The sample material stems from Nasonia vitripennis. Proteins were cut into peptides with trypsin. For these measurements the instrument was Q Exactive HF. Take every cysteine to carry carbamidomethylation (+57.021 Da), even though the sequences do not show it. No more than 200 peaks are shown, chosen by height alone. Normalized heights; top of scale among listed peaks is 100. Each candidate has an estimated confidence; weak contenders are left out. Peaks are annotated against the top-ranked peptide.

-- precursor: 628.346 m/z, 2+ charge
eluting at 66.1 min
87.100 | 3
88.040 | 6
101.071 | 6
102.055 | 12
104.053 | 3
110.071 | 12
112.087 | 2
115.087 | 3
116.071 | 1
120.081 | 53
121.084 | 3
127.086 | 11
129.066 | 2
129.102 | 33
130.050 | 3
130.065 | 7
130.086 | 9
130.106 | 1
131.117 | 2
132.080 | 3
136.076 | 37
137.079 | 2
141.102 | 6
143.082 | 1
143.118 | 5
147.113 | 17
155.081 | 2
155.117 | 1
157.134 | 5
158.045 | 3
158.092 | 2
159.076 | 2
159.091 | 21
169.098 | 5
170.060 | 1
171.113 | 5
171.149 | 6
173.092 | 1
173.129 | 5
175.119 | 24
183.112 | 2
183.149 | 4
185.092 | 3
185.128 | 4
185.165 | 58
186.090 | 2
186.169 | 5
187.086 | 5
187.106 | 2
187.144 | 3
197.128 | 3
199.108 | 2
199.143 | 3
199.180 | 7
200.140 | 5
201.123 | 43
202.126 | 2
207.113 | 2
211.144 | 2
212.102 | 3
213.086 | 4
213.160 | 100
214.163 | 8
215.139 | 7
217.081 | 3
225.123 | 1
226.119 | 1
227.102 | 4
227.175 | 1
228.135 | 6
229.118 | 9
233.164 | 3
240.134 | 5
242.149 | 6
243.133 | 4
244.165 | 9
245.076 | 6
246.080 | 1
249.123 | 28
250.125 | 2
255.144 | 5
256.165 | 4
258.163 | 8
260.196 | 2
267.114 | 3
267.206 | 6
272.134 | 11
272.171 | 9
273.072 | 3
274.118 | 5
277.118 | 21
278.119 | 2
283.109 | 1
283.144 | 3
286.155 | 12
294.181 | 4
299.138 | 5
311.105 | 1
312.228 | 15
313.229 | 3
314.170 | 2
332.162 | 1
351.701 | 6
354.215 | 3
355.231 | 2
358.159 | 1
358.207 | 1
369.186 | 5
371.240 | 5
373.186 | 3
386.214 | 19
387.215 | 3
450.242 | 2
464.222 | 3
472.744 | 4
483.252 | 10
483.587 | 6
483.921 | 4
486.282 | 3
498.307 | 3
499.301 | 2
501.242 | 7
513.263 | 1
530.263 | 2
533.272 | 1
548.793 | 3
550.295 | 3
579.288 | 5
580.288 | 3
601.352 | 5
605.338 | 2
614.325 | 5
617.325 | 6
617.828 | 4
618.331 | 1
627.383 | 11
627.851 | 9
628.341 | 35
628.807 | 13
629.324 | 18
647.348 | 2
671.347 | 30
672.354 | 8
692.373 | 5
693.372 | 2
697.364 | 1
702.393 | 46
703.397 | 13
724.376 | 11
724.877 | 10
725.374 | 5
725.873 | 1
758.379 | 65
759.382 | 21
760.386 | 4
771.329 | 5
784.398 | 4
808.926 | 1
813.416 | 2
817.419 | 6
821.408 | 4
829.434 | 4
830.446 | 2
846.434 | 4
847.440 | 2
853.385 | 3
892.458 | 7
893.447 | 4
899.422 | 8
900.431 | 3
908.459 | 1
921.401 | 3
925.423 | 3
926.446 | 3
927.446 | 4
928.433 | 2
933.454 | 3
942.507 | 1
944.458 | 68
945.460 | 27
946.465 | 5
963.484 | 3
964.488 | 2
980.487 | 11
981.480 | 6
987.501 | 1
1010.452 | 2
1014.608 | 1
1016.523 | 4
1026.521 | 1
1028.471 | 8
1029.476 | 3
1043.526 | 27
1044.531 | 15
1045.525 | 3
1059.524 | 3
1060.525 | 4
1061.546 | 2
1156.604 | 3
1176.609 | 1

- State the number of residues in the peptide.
  It contains 11 residues.

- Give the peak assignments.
  88.04 [imm. D] | 112.09 [imm. R-NH3] | 143.12 [int. GL-CO] | 158.09 [y1-NH3+] | 159.09 [imm. W] | 171.11 [int. GL] | 175.12 [y1+] | 185.17 [a2+] | 186.17 [a2+ M+1] | 212.10 [int. NP] | 213.16 [b2+] | 214.16 [b2+ M+1] | 255.14 [y2-NH3+] | 272.17 [y2+] | 274.12 [int. WS] | 286.16 [int. VW] | 312.23 [b3+] | 313.23 [b3+ M+1] | 369.19 [y3-NH3+] | 373.19 [int. VWS] | 386.21 [y3+] | 387.22 [y3+ M+1] | 464.22 [y8-NH3++] | 498.31 [b4+] | 501.24 [y4+] | 513.26 [y9-H2O++] | 614.33 [y5+] | 628.34 [prec++] | 671.35 [y6+] | 672.35 [y6+ M+1] | 758.38 [y7+] | 759.38 [y7+ M+1] | 760.39 [y7+ M+2] | 926.45 [y8-H2O+] | 927.45 [y8-H2O+ M+1] | 944.46 [y8+] | 945.46 [y8+ M+1] | 946.47 [y8+ M+2] | 1043.53 [y9+] | 1044.53 [y9+ M+1] | 1156.60 [y10+]

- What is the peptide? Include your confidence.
  VLVWSGLDNPR
Confidence: 0.99
Likely co-fragmented peptide: DIEDSFQQFK, charge 2, m/z 628.79; its peaks: 147.11 [y1+] | 229.12 [b2+] | 294.18 [y2+] | 358.16 [b3+] | 550.30 [y4+] | 697.36 [y5+] | 784.40 [y6+] | 899.42 [y7+] | 1028.47 [y8+]